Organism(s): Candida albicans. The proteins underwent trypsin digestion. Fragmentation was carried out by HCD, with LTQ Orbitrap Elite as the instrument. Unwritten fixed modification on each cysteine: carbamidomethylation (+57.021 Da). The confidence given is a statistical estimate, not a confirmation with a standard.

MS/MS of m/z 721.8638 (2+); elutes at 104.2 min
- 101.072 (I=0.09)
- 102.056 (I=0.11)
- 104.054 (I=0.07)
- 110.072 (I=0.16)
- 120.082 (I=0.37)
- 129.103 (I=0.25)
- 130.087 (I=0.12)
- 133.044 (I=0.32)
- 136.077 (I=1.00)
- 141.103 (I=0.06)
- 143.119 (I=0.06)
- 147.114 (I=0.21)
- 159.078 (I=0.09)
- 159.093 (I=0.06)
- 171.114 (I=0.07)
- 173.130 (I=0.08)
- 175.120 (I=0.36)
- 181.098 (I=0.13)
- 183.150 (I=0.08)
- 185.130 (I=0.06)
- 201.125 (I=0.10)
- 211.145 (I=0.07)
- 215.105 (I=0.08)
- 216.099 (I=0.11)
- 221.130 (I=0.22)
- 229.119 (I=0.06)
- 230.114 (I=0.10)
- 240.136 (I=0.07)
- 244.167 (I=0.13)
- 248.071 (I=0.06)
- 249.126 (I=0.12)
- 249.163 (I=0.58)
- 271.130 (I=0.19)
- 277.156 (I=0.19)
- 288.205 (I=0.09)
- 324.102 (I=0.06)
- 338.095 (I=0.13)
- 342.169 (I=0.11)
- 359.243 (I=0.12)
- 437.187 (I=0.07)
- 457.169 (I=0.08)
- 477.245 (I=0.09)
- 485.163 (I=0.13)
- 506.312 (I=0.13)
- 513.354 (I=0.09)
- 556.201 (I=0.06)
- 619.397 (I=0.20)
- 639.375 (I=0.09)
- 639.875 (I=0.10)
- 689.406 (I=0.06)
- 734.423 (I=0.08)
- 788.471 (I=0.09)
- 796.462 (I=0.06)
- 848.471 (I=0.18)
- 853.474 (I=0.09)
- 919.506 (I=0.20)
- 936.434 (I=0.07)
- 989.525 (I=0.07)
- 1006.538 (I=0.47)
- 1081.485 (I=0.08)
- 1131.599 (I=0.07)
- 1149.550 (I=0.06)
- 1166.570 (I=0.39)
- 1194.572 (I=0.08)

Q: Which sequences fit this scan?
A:
1. IYCSANDLFALR 0.99

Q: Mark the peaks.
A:
ion	m/z
immonium F	120.082
immonium C(cam)	133.044
immonium Y	136.077
internal SA	159.078
y1+	175.120
internal AL	185.130
internal DL-CO	201.125
internal DL	229.119
internal CS	248.071
a2+	249.163
b2+	277.156
y2+	288.205
internal YC	324.102
y3+	359.243
b3+	437.187
y4+	506.312
y5+	619.397
y6+	734.423
y7+	848.471
y8+	919.506
y9+	1006.538
y10-NH3+	1149.550
y10+	1166.570

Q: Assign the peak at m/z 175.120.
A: Peak at m/z 175.120, assigned y1+: the last residue (R), charge 1+.

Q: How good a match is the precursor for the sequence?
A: Taking 721.8585 as the calculated m/z, the error equals +7.4 ppm.